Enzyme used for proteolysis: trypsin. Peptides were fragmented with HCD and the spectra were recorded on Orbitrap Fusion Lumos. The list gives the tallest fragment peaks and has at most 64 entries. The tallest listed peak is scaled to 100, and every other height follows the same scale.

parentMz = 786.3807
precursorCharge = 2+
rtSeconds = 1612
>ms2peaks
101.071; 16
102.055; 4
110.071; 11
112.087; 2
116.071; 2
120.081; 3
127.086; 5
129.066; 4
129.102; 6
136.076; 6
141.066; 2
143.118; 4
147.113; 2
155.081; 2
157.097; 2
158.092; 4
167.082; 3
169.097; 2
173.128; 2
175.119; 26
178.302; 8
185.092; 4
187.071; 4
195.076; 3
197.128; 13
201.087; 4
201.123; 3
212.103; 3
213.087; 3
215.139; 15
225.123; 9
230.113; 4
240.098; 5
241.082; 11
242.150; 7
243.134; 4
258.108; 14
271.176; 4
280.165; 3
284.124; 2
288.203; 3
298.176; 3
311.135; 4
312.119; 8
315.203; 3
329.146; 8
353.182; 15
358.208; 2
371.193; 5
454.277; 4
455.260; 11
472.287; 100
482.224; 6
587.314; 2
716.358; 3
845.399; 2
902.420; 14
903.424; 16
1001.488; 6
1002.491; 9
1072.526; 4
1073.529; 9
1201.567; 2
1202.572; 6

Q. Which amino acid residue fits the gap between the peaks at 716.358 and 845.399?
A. Taking the difference yields 129.041, in agreement with glutamate (E), residue mass 129.043.

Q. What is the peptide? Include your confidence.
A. ELQEAVGEEDPSLR (0.99)

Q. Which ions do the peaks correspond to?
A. 101.071 [Q immonium]; 102.055 [a1]; 112.087 [R-NH3 immonium]; 129.102 [int. VG-CO]; 157.097 [int. VG]; 158.092 [y1-NH3]; 167.082 [int. PS-H2O]; 173.128 [int. SL-CO]; 175.119 [y1]; 185.092 [int. PS]; 187.071 [int. GE]; 201.087 [int. EA]; 201.123 [int. SL]; 213.087 [int. DP]; 215.139 [a2]; 225.123 [b2-H2O]; 230.113 [int. QE-CO]; 240.098 [int. QE-H2O]; 242.150 [int. LQ]; 243.134 [b2]; 258.108 [int. QE]; 271.176 [y2-NH3]; 280.165 [int. PSL-H2O]; 288.203 [y2]; 298.176 [int. PSL]; 311.135 [int. QEA-H2O]; 329.146 [int. QEA]; 353.182 [b3-H2O]; 358.208 [y3-NH3]; 371.193 [b3]; 454.277 [y4-H2O]; 455.260 [y4-NH3]; 472.287 [y4]; 482.224 [b4-H2O]; 587.314 [y5]; 716.358 [y6]; 845.399 [y7]; 902.420 [y8]; 903.424 [y8 isotope]; 1001.488 [y9]; 1072.526 [y10]; 1201.567 [y11]

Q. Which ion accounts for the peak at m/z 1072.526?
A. At m/z 1072.526: y10, corresponding to the last 10 residues (AVGEEDPSLR), charge 1+.